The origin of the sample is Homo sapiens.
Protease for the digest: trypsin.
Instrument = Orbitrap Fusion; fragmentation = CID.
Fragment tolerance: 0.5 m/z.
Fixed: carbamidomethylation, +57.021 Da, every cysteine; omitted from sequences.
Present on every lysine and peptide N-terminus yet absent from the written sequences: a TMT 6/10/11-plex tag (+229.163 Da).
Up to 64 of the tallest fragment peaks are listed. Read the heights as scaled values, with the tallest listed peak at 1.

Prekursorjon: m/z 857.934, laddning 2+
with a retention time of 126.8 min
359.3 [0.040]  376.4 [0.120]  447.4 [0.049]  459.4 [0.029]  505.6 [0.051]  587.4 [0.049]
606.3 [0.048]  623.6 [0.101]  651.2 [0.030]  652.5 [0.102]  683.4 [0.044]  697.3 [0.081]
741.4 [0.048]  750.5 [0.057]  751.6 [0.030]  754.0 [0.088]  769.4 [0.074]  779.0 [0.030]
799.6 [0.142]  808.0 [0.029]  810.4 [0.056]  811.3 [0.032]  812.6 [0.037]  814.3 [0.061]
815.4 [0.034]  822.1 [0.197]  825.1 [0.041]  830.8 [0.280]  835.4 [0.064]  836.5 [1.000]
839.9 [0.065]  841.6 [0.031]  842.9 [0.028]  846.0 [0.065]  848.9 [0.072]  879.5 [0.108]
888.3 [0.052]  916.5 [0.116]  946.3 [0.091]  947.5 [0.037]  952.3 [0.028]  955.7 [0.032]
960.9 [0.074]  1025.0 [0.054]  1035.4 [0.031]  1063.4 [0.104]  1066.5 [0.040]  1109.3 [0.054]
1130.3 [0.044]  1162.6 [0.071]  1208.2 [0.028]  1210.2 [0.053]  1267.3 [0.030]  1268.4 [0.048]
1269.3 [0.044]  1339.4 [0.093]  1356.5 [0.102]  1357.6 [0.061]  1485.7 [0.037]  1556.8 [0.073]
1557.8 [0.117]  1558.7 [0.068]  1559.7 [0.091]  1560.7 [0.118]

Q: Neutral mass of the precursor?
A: 1713.853 Da = 2 × (m/z − 1.00728).

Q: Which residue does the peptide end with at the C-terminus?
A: Lysine [K].

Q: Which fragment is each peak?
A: 376.4 [y1 +K], 652.5 [y3 +FE], 799.6 [y4 +F], 946.3 [y5 +F], 1356.5 [y8 +SCY], 606.3 [b3 +ESC], 769.4 [b4 +Y], 916.5 [b5 +F], 1063.4 [b6 +F], 1339.4 [b8 +FE], 741.4 [a4], 947.5 [y5 iso1], 1357.6 [y8 iso1]

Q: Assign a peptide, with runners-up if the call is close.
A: ESCYFFFEK 0.99

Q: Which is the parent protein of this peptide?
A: DNA repair protein XRCC4 (XRCC4, Q13426), residues 91 to 99.

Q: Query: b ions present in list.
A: b3, b4, b5, b6 and b8.

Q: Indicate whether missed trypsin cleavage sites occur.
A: Count: 0.

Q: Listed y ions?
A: y1, y3, y4, y5 and y8.